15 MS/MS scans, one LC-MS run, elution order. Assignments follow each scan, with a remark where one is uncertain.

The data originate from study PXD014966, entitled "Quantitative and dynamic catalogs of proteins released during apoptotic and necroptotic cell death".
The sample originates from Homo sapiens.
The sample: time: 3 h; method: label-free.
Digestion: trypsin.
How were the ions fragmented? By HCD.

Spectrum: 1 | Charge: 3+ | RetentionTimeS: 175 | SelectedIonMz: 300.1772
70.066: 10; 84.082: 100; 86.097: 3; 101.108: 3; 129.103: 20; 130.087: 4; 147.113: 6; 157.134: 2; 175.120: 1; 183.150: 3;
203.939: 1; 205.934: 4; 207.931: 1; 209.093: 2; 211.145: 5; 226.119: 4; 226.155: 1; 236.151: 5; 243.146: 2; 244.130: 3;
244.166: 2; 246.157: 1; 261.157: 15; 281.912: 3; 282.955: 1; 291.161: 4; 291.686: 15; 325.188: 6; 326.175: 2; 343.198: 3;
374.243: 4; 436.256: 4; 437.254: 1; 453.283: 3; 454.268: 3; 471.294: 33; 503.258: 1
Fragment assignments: 70.066 [imm(P)]; 84.082 [imm(K-NH3)]; 101.108 [a1]; 129.103 [b2^2]; 130.087 [y1-NH3]; 147.113 [y1]; 226.155 [y2-H2O]; 244.166 [y2]
Rank 1: KKDPNAPK via the M+1 peak
Confidence in the match: 40%
Next best: none of these, 60%

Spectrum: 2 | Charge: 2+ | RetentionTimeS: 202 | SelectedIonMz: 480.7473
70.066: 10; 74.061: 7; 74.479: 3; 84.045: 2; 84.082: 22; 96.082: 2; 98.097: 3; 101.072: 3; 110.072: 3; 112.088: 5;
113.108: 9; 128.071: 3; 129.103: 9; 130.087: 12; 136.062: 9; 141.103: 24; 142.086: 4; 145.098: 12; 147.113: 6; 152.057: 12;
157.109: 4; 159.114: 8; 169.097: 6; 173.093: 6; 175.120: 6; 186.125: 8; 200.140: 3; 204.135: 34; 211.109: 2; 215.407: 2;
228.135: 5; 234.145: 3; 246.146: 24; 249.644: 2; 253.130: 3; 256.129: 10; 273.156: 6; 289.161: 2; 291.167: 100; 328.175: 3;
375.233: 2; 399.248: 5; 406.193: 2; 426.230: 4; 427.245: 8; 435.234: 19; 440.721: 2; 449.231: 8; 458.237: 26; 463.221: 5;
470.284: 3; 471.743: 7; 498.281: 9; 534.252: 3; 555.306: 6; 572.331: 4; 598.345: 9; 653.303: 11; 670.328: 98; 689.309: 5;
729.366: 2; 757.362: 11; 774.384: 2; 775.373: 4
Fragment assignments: nothing assigned
Rank 1: unknown

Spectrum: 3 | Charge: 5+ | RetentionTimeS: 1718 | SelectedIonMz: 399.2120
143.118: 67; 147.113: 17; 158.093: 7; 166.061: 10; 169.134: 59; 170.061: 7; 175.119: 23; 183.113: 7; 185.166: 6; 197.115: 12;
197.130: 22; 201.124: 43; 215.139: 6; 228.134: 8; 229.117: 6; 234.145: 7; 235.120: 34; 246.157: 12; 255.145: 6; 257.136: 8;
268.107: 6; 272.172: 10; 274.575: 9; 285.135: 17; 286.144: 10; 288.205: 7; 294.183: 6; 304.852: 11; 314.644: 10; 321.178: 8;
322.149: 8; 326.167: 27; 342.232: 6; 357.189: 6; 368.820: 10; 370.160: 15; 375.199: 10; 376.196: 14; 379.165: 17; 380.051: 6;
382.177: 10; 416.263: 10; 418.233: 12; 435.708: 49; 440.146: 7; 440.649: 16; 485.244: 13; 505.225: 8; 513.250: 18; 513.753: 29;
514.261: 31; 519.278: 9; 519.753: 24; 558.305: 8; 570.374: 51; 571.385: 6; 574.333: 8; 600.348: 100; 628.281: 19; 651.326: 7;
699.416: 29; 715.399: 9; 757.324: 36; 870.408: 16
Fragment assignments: 147.113 [y1]; 234.145 [y2]; 235.120 [b2]; 321.178 [y3]; 322.149 [b3]; 418.233 [y4]; 519.278 [y5]; 715.399 [y7]
Rank 1: PHSVPSHTLPSHPVTPSSK
Confidence in the match: 80%
Next best: none of these, 20%

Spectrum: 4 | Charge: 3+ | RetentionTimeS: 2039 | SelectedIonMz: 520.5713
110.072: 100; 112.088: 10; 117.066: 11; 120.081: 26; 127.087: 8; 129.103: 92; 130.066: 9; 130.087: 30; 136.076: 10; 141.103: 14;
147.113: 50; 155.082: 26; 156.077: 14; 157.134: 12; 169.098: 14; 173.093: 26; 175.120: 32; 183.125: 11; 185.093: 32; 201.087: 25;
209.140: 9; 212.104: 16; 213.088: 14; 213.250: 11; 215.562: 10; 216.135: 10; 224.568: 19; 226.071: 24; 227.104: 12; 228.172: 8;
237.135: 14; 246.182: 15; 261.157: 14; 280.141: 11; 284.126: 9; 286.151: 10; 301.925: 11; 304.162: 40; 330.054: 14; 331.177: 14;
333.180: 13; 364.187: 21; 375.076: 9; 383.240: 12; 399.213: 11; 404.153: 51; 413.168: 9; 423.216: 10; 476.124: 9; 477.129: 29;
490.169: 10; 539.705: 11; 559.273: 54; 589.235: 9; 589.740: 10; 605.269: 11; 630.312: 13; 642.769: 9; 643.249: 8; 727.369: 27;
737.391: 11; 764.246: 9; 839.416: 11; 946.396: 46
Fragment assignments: 110.072 [imm(H)]; 112.088 [imm(R-NH3)]; 120.081 [imm(F)]; 129.103 [y1-H2O]; 130.087 [y1-NH3]; 147.113 [y1]; 228.172 [y2-H2O]; 246.182 [y2]; 383.240 [y3]; 476.124 [b3]; 490.169 [b8^2]; 539.705 [b9^2]; 589.235 [b10^2]; 589.740 [b10^2+i]
Rank 1: ERHPGSFDVVHVK plus an iron(III) ion in place of three protons (+52.911 Da), site not determined
Confidence in the match: 60%
Next best: none of these, 40%

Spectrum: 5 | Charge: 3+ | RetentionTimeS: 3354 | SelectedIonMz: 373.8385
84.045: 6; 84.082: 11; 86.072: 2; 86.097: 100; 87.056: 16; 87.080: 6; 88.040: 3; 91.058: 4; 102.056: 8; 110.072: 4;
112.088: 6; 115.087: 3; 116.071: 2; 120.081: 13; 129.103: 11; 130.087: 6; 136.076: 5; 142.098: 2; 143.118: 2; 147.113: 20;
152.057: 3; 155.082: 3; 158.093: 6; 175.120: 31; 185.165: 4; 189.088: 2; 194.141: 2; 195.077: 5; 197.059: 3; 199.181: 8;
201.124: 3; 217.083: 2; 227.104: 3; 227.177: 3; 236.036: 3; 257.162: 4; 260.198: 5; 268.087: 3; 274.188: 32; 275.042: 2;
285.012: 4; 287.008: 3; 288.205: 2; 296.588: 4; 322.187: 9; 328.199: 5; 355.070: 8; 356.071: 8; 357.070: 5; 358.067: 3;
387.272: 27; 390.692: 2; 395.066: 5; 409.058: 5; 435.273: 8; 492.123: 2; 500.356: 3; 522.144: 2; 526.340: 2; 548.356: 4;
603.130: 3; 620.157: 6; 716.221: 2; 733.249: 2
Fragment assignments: 84.045 [imm(E-H2O)]; 86.097 [imm(L/I)]; 87.056 [a1]; 102.056 [imm(E)]; 112.088 [imm(R-NH3)]; 158.093 [y1-NH3]; 175.120 [y1]; 194.141 [y3^2]; 195.077 [b2-NH3]; 199.181 [int. LL-CO]; 227.104 [int. PE]; 227.177 [int. LL]; 257.162 [y2-NH3]; 274.188 [y2]; 387.272 [y3]; 409.058 [int. E(fe)PE]; 500.356 [y4]; 522.144 [int. E(fe)PEL]; 603.130 [b5-NH3]; 620.157 [b5]
Rank 1: NPEPELLVR with an iron(III) ion in place of three protons (+52.911 Da); the site is not settled
Confidence in the match: 90%

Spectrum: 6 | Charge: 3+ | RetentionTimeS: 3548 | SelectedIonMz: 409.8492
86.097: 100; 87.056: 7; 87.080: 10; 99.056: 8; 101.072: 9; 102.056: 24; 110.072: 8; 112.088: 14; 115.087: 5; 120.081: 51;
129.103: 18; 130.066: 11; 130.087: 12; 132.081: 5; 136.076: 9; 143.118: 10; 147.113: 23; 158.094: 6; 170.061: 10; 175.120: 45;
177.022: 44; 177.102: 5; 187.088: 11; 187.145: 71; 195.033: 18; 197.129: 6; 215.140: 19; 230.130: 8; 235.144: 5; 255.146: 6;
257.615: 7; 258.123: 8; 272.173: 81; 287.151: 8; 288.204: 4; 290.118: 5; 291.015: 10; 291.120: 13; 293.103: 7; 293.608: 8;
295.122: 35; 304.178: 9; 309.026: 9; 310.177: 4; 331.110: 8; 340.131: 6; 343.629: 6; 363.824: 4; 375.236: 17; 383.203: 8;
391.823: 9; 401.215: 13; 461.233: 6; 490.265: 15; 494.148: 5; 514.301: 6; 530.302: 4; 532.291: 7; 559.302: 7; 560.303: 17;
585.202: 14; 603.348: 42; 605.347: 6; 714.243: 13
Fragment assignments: 86.097 [imm(L/I)]; 102.056 [imm(E)]; 112.088 [imm(R-NH3)]; 120.081 [imm(F)]; 158.094 [y1-NH3]; 175.120 [y1]; 255.146 [y2-NH3]; 272.173 [y2]; 287.151 [b2-NH3]; 293.103 [b4^2]; 304.178 [b2]; 383.203 [y3-H2O]; 401.215 [y3]; 514.301 [y4]; 585.202 [b4]; 714.243 [b5]
Rank 1: FRIDELEPR, carrying an iron(III) ion in place of three protons (+52.911 Da) at an undetermined site
Confidence in the match: 90%

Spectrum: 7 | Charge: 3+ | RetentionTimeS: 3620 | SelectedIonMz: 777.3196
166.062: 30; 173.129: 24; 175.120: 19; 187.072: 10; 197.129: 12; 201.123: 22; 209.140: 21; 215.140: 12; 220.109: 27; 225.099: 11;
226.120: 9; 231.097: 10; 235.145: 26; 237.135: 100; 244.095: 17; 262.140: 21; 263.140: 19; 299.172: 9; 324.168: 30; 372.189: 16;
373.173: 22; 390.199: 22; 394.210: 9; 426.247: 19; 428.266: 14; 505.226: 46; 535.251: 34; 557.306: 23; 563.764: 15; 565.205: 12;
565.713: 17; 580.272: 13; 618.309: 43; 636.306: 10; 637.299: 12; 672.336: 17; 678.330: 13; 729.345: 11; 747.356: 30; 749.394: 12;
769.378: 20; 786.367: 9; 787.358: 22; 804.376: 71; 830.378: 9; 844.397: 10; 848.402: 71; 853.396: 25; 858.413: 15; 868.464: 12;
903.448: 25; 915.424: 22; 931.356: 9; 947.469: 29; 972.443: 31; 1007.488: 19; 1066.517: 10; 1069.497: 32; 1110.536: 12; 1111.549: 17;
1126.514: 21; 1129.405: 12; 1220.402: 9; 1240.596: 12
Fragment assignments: 209.140 [a2]; 237.135 [b2]; 262.140 [y2]; 324.168 [b3]; 372.189 [y3-H2O]; 373.173 [y3-NH3]; 390.199 [y3]; 505.226 [y4]; 618.309 [y5]; 636.306 [b7]; 729.345 [y6-H2O]; 747.356 [y6]; 749.394 [b8]; 848.402 [y7]; 931.356 [b9]; 947.469 [y8]; 1110.536 [y9]; 1111.549 [y9+i]
Rank 1: VHSPSGALEEC(cam)YVTEIDQDK + an iron(III) ion in place of three protons (+52.911 Da) (site open)
Confidence in the match: 90%

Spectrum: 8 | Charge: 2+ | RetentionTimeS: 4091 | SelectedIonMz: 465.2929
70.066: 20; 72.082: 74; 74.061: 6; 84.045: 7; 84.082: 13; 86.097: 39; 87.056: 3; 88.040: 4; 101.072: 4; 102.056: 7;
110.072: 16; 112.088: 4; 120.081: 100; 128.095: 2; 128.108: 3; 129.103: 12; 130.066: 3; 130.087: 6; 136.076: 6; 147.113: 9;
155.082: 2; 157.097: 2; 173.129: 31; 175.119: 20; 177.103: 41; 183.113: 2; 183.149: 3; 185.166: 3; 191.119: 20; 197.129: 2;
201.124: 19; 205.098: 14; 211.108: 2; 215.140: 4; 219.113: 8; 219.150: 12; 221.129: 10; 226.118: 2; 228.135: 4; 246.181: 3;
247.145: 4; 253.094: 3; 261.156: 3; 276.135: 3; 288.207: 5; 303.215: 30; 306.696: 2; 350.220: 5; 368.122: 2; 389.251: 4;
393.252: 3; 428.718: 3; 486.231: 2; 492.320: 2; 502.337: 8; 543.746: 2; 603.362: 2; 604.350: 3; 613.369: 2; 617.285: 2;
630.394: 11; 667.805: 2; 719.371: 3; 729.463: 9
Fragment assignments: 72.082 [imm(V)]; 74.061 [imm(T)]; 84.045 [imm(Q-NH3)]; 86.097 [imm(L/I)]; 101.072 [imm(Q)]; 112.088 [imm(R-NH3)]; 173.129 [a2]; 175.119 [y1]; 183.113 [b2-H2O]; 201.124 [b2]; 288.207 [y2]; 306.696 [y5-H2O^2]; 389.251 [y3]; 502.337 [y4]; 613.369 [y5-NH3]; 630.394 [y5]; 729.463 [y6]
Rank 1: SLVQLTLR
Confidence in the match: 99%
Bond coverage: 6 of 7; Cleavage: one end was not made by the enzyme

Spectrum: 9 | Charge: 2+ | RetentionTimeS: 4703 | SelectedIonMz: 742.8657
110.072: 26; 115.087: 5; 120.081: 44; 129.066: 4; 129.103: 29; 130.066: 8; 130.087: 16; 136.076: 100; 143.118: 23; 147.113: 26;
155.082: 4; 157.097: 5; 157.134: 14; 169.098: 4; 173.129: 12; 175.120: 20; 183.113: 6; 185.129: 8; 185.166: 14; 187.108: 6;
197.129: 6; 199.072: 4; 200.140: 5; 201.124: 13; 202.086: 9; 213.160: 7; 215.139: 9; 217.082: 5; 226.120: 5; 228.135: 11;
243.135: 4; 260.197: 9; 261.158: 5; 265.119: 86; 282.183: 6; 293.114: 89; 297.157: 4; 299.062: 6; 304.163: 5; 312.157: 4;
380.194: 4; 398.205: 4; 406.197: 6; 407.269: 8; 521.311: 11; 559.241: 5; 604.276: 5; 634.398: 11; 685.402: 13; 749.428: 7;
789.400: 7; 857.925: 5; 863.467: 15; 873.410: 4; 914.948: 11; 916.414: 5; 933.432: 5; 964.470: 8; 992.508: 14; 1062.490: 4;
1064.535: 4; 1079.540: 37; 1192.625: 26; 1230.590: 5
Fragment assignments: 120.081 [imm(F)]; 129.103 [y1-H2O]; 130.087 [y1-NH3]; 136.076 [imm(Y)]; 147.113 [y1]; 173.129 [int. LS-CO]; 183.113 [int. LS-H2O]; 199.072 [int. SE-H2O]; 200.140 [int. LN-CO]; 201.124 [int. LS]; 215.139 [int. EL-CO]; 217.082 [int. SE]; 228.135 [int. LN]; 243.135 [int. EL]; 260.197 [y2]; 265.119 [a2]; 293.114 [b2]; 406.197 [b3]; 407.269 [y3]; 521.311 [y4]; 634.398 [y5]; 749.428 [y6]; 863.467 [y7]; 992.508 [y8]; 1079.540 [y9]; 1192.625 [y10]
Rank 1: YELSENDLNFIK
Confidence in the match: 99%
Bond coverage: 10 of 11; Cleavage: one end was not made by the enzyme

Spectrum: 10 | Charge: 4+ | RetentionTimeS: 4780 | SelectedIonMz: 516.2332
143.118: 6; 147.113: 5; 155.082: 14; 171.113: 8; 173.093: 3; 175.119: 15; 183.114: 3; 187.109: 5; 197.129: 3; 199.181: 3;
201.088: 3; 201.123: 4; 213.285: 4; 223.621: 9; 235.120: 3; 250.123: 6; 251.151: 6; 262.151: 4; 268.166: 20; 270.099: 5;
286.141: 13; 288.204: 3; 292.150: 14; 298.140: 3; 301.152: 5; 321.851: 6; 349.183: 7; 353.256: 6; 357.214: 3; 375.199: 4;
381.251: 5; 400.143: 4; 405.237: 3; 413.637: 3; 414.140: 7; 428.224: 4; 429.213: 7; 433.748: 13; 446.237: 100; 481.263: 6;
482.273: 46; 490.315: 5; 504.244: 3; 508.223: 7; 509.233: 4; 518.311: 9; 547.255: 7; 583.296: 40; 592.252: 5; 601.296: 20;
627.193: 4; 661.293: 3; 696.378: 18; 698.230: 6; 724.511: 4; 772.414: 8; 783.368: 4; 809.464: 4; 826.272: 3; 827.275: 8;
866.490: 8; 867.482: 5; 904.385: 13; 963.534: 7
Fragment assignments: 143.118 [a2]; 155.082 [int. PG]; 171.113 [b2]; 175.119 [y1]; 223.621 [y4^2]; 235.120 [int. HP]; 251.151 [int. LH]; 262.151 [y2]; 268.166 [int. PGL]; 286.141 [b3]; 292.150 [y5^2]; 321.851 [y9^3]; 349.183 [y3]; 375.199 [y10^3]; 381.251 [int. PGLL]; 405.237 [y7^2]; 428.224 [y4-H2O]; 429.213 [y4-NH3]; 433.748 [y8^2]; 446.237 [y4]; 482.273 [y9^2]; 518.311 [int. PGLLH]; 583.296 [y5]; 696.378 [y6]; 809.464 [y7]; 826.272 [b8]; 866.490 [y8]; 963.534 [y9]
Rank 1: LGDVGMAELC(cam)PGLLHPSSR, carrying an iron(III) ion in place of three protons (+52.911 Da) at an undetermined site
Confidence in the match: 90%

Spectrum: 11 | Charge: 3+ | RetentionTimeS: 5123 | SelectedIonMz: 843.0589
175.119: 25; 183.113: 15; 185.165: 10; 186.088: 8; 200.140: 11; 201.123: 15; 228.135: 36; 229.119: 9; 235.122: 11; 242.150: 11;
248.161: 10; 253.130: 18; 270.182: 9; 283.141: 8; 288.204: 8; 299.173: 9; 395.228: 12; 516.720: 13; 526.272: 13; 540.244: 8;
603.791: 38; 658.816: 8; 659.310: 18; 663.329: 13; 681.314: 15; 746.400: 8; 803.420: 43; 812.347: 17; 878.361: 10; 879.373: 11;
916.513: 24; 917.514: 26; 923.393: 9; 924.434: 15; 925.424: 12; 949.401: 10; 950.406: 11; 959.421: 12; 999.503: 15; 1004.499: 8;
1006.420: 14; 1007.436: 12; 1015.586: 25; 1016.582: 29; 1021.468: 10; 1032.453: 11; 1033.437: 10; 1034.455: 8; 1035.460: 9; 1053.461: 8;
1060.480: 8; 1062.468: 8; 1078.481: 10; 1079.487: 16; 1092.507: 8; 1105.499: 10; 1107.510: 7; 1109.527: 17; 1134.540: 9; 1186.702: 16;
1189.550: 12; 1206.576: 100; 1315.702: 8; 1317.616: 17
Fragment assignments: 200.140 [a2]; 228.135 [b2]; 248.161 [y2]; 283.141 [int. QPG]; 299.173 [b3]; 395.228 [y3]; 526.272 [y4]; 603.791 [y10^2]; 658.816 [y11-H2O^2]; 659.310 [y11-NH3^2]; 663.329 [y5]; 681.314 [int. PGQNFH]; 924.434 [y7]; 1035.460 [y8-NH3]; 1092.507 [y9-NH3]; 1109.527 [y9]; 1189.550 [y10-NH3]; 1206.576 [y10]; 1317.616 [y11-NH3]
Rank 1: LNATNIELATVQPGQNFHMFTK plus an iron(III) ion in place of three protons (+52.911 Da), site not determined
Confidence in the match: 40%
Next best: none of these, 60%

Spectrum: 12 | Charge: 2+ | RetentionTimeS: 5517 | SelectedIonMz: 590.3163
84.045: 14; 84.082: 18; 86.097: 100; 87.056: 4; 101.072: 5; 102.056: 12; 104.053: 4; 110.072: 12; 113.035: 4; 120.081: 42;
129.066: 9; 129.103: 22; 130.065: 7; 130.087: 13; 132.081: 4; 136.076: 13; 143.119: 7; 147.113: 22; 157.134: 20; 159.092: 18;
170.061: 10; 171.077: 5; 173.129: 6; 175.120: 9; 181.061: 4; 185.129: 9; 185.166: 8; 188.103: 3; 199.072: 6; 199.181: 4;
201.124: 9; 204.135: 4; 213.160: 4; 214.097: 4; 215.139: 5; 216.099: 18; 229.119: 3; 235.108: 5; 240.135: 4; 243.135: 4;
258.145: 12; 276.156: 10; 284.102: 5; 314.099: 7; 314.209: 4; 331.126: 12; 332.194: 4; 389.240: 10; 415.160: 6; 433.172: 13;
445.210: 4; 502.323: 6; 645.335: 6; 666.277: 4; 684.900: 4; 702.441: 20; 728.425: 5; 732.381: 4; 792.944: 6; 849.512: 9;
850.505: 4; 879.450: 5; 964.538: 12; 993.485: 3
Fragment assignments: 84.045 [imm(E-H2O)]; 84.082 [imm(K-NH3)]; 86.097 [imm(L/I)]; 87.056 [imm(N)]; 102.056 [imm(E)]; 120.081 [imm(F)]; 129.103 [y1-H2O]; 130.087 [y1-NH3]; 147.113 [y1]; 173.129 [int. LS-CO]; 188.103 [a2]; 199.072 [b2-NH3]; 201.124 [int. LS]; 215.139 [int. LE-CO]; 216.099 [b2]; 243.135 [int. LE]; 258.145 [y2-H2O]; 276.156 [y2]; 314.099 [b3-NH3]; 314.209 [int. LSL]; 331.126 [b3]; 389.240 [y3]; 502.323 [y4]; 702.441 [y6]; 849.512 [y7]; 964.538 [y8]
Rank 1: TNDFLSLLEK
Confidence in the match: 99%
Bond coverage: 7 of 9; Cleavage: one end was not made by the enzyme

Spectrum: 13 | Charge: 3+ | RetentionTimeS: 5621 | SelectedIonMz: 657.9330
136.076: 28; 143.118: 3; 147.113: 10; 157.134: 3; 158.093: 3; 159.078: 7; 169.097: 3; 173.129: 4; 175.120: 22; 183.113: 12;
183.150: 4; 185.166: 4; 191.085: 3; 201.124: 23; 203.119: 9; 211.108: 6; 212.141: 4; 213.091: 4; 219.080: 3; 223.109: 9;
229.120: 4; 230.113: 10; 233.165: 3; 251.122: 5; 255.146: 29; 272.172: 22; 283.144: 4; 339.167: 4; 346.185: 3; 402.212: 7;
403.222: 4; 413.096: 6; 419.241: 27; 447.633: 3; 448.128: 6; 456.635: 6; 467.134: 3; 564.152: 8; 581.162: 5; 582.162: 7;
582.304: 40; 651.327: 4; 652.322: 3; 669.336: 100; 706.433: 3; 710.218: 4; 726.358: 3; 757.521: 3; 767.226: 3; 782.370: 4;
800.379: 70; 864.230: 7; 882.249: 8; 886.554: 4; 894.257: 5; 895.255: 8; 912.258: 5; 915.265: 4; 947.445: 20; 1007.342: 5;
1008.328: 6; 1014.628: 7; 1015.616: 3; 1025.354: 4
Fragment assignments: 136.076 [imm(Y)]; 158.093 [y1-NH3]; 175.120 [y1]; 191.085 [int. MS-CO]; 201.124 [int. DL-CO]; 219.080 [int. MS]; 229.120 [int. DL]; 255.146 [y2-NH3]; 272.172 [y2]; 283.144 [y4-NH3^2]; 402.212 [y3-NH3]; 419.241 [y3]; 582.304 [y4]; 651.327 [y5-H2O]; 669.336 [y5]; 782.370 [y6-H2O]; 800.379 [y6]; 912.258 [b8]; 947.445 [y7]
Rank 1: EVQGNESDLFMSYFPR + an iron(III) ion in place of three protons (+52.911 Da) (site open)
Confidence in the match: 90%

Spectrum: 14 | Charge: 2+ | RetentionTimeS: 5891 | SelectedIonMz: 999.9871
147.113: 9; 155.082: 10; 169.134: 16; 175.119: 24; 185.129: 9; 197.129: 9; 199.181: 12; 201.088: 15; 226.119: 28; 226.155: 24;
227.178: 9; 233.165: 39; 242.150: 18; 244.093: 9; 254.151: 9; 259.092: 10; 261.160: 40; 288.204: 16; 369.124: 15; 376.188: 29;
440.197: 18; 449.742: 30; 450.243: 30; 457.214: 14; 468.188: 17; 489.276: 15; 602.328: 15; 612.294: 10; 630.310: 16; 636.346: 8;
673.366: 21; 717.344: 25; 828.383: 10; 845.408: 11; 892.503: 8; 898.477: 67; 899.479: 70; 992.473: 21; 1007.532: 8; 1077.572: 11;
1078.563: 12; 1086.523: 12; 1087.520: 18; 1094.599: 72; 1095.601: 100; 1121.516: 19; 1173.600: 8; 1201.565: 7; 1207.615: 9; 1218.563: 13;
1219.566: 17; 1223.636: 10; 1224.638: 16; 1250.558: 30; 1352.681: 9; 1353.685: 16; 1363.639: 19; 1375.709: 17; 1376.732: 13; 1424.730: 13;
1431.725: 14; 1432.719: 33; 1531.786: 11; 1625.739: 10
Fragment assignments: 147.113 [y1]; 233.165 [a2]; 261.160 [b2]; 376.188 [int. FLD]; 489.276 [b4]; 630.310 [y6]; 636.346 [b5]; 717.344 [y7]; 828.383 [y8-NH3]; 845.408 [y8]; 992.473 [y9]; 1121.516 [y10]; 1250.558 [y11]; 1363.639 [y12]; 1625.739 [y14]
Rank 1: LFLDFLEEFQSSD(-h2o)GEIK
Confidence in the match: 60%
Next best: LFLDFLEEFQSSDGE(-h2o)IK, 15%; LFLDFLEEFQSS(-h2o)DGEIK, 10%; none of these, 15%
These differ only in where the modification sits.

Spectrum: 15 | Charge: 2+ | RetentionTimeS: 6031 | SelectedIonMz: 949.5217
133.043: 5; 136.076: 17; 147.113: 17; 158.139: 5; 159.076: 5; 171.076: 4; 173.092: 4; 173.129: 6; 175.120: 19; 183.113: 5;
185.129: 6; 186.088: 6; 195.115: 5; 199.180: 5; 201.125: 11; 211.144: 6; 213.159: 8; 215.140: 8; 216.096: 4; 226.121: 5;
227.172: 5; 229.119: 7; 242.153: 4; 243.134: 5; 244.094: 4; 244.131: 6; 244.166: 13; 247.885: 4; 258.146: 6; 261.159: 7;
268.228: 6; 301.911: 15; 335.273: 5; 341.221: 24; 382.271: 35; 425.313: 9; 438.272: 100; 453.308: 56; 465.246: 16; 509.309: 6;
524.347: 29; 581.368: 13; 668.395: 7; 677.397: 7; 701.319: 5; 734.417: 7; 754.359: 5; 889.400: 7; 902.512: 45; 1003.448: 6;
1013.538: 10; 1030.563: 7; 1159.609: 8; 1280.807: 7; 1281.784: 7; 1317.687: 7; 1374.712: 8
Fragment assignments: 147.113 [y1]; 159.076 [int. SA]; 186.088 [int. NA]; 195.115 [int. PP]; 216.096 [int. AGS]; 226.121 [int. QP]; 244.166 [y2]; 268.228 [b1]; 341.221 [y3]; 382.271 [b2]; 425.313 [a3]; 438.272 [y4]; 453.308 [b3]; 465.246 [int. PAGPAA]; 509.309 [y5]; 524.347 [b4]; 581.368 [b5]; 668.395 [b6]; 677.397 [y7]; 734.417 [y8]; 902.512 [y10]; 1013.538 [y11-NH3]; 1030.563 [y11]; 1159.609 [y12]; 1317.687 [y14]; 1374.712 [y15]
Rank 1: (myr)-GNAAGSAEQPAGPAAPPPK
Confidence in the match: 90%
Bond coverage: 16 of 18